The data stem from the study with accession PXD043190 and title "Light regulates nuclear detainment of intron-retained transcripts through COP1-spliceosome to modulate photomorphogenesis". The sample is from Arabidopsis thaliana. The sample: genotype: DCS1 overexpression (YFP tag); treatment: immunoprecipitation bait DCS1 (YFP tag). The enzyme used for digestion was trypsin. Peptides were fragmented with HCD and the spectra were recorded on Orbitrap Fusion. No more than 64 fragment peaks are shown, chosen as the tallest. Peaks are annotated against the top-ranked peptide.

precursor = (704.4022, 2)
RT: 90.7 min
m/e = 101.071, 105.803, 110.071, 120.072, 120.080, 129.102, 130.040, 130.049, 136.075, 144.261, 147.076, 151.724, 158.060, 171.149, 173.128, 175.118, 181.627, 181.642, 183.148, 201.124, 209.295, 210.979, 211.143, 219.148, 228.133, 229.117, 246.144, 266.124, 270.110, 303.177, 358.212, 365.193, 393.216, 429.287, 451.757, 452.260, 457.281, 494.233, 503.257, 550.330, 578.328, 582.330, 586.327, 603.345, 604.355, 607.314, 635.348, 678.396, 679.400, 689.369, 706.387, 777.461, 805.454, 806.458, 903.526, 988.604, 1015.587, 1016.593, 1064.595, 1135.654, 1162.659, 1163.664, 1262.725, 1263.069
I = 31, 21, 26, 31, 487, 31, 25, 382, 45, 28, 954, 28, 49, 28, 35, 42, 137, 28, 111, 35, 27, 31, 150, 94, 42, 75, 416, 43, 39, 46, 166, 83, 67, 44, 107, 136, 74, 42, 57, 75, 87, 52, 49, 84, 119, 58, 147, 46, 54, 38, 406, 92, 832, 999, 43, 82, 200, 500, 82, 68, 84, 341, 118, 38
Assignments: 147.076 (y1 +Q); 246.144 (y2 +V); 393.216 (y3 +F); 603.345 (y5 +PI); 578.328 (b5); 635.348 (b6 +G); 706.387 (b7 +A); 805.454 (b8 +V); 451.757 (b9(2+) +P); 1015.587 (b10 +I); 1162.659 (b11 +F); 130.049 (y1-17); 228.133 (y2-18); 229.117 (y2-17); 586.327 (y5-17); 171.149 (a2); 550.330 (a5); 678.396 (a7); 777.461 (a8); 183.148 (PI-28 internal); 211.143 (PI internal); 266.124 (HGA internal); 358.212 (PIF internal); 365.193 (HGAV internal); 457.281 (VPIF internal); 101.071 (imm(Q)); 110.071 (imm(H)); 120.080 (imm(F))
Best hit: VVIEHGAVPIFVQ, probability 98%
Modifications: none | Precursor mass error: -1.7 ppm | Bonds covered: 8 of 12 | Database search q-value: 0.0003 | Stretches of unproven order: V1-H5